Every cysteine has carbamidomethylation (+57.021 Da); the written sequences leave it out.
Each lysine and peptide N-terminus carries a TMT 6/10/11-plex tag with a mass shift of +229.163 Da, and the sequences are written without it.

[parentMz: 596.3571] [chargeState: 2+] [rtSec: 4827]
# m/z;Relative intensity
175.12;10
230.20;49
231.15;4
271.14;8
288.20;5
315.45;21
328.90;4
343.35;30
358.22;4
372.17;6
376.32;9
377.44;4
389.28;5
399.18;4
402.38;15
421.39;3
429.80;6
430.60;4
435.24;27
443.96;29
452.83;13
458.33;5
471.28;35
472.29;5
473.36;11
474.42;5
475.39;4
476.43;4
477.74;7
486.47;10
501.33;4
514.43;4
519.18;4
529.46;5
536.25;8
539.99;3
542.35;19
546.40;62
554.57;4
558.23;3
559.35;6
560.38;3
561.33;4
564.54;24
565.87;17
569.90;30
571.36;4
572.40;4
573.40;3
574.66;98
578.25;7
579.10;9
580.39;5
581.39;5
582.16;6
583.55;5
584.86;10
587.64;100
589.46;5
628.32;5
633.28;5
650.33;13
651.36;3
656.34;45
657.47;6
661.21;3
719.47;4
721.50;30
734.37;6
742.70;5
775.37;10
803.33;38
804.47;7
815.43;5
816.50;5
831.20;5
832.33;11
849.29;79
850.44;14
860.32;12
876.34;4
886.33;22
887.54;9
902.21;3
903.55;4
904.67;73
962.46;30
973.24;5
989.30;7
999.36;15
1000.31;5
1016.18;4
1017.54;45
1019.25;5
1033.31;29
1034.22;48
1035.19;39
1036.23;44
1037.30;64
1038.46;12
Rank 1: LQANFTIR
How sure: almost certain
PTMs: only the fixed ones; Theoretical neutral mass: 1190.6974 Da; Precursor error: +1.8 ppm; Intensity explained: 39%; Bonds covered: 7 of 7; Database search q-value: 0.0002; From protein: tRNA (guanine(26)-N(2))-dimethyltransferase (TRMT1, Q9NXH9); Taxon: Homo sapiens; Precursor neutral mass: 1190.700 Da; Residues whose order the peaks leave open: none
Identified fragments:
m/z 175.12: y1
m/z 271.14: y2-NH3
m/z 288.20: y2
m/z 343.35: b1
m/z 372.17: y3-NH3
m/z 389.28: y3
m/z 471.28: b2
m/z 472.29: b2 isotope
m/z 514.43: a3
m/z 536.25: y4
m/z 542.35: b3
m/z 587.64: precursor-H2O^2+
m/z 633.28: y5-NH3
m/z 650.33: y5
m/z 651.36: y5 isotope
m/z 656.34: b4
m/z 657.47: b4 isotope
m/z 721.50: y6
m/z 803.33: b5
m/z 804.47: b5 isotope
m/z 832.33: y7-NH3
m/z 849.29: y7
m/z 850.44: y7 isotope
m/z 886.33: b6-H2O
m/z 904.67: b6
m/z 1017.54: b7

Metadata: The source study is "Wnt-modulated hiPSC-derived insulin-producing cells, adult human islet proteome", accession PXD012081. Sample from Homo sapiens. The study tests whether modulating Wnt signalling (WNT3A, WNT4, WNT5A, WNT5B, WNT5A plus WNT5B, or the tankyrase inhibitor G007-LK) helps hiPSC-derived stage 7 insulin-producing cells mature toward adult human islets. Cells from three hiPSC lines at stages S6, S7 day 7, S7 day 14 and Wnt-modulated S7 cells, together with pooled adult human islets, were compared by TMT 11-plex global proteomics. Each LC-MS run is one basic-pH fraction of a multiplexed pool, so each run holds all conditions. Recorded for this sample: run type: fraction series; material: hiPSC-derived pancreatic endocrine cells and adult pancreatic islets (mixed in TMT pool); extract: basic pH reversed-phase peptide fraction. Proteolytic enzyme: trypsin. Spectra from Orbitrap Fusion, fragmentation method CID. Fragments were measured at unit resolution, so match them within 0.5 m/z.